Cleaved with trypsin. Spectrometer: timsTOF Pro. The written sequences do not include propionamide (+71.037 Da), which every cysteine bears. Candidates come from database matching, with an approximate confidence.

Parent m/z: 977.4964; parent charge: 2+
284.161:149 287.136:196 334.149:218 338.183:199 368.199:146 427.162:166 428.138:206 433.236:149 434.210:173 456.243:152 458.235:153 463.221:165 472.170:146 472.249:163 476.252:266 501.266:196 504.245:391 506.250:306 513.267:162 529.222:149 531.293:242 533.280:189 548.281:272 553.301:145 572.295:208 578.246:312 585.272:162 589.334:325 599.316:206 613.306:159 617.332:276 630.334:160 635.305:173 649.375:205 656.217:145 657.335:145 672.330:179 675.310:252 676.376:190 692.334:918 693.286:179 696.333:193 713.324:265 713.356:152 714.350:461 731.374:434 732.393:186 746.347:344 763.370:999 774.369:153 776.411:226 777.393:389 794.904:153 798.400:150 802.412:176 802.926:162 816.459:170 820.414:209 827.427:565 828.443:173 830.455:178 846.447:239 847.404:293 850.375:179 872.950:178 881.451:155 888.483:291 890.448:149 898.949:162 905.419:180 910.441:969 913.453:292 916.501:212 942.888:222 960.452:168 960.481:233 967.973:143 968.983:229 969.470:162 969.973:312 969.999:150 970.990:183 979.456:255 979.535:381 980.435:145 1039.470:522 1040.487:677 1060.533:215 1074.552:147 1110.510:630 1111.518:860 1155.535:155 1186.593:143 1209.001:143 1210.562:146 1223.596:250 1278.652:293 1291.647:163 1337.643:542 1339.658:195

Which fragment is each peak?
548.281 [y5] | 635.305 [y6] | 692.334 [y7] | 763.370 [y8] | 910.441 [y9] | 1039.470 [y10] | 1110.510 [y11] | 1223.596 [y12] | 1337.643 [y13] | 504.245 [b5] | 617.332 [b6] | 731.374 [b7] | 675.310 [y7-NH3] | 746.347 [y8-NH3] | 774.369 [y15-H2O 2+] | 599.316 [b6-H2O] | 713.356 [b7-H2O] | 714.350 [b7-NH3] | 827.427 [b8-NH3] | 476.252 [a5] | 589.334 [a6] | 968.983 [precursor-NH3 2+] | 456.243 [int DLNL] | 1111.518 [y11 13C]

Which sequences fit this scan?
LGFADLNLAEFAGSGNTTR
Reliability: high, 99%
Could also be: n/a

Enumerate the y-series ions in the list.
y5, y6, y7, y8, y9, y10, y11, y12 and y13.

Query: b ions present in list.
b5, b6 and b7.

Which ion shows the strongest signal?
The peak at m/z 763.370 belongs to y8, i.e. the last 8 residues (AGSGNTTR), charge 1+.

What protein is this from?
EEIG family member 2 (EEIG2, Q5T8I3), residues 97 to 115.